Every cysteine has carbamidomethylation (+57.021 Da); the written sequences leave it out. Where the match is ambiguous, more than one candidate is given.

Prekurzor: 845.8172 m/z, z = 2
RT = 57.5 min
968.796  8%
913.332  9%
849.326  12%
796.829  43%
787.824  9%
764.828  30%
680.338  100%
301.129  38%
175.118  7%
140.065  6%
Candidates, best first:
1. YHGHS[Phospho]M[Oxidation]SDPGTSYR (confidence 30%)
2. YHGHSM[Oxidation]S[Phospho]DPGTSYR (confidence 30%)
The doubt is over which residue is modified.
Peak labels for the leading candidate:
175.118 y1
301.129 b2
680.338 y6
796.829 p-H3PO4^2
913.332 b8-H3PO4

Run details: Taxonomy: Caenorhabditis elegans. Recorded for this sample: material: whole animals, neuronal proteins labelled by TurboID; genotype: pan-neuronal pkc-1(A160E) gain of function; pan-neuronal TurboID; time: young adult; extract: streptavidin-enriched proteins, phosphopeptides. The digest was prepared with trypsin. The peptide ions were fragmented by HCD; the mass spectrometer was Q Exactive HF.